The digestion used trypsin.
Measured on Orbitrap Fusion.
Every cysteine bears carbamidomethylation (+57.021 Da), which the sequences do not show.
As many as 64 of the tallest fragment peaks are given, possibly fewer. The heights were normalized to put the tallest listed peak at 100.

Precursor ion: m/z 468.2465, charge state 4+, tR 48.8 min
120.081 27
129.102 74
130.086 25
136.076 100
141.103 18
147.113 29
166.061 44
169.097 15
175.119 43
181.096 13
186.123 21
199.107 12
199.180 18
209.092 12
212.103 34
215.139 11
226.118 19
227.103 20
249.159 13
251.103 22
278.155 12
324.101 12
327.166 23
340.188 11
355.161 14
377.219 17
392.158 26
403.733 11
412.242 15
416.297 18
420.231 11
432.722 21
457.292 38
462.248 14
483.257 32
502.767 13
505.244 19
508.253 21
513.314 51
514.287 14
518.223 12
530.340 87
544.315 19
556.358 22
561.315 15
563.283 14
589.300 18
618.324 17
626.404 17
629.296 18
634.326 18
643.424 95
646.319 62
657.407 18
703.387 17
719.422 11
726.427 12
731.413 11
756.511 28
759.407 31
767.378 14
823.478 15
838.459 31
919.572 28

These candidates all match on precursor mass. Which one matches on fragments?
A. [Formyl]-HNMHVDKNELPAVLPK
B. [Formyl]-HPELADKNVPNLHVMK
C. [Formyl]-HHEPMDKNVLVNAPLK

B, i.e. [Formyl]-HPELADKNVPNLHVMK. b and y ion matches: 3 for A, 8 for B and 3 for C.

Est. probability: 0.90
Matched peaks:
* 129.102 = y1-H2O
* 130.086 = y1-NH3
* 147.113 = y1
* 166.061 = b1
* 278.155 = y2
* 377.219 = y3
* 392.158 = b3
* 505.244 = b4
* 508.253 = b9-NH3²⁺
* 514.287 = y4
* 838.459 = y7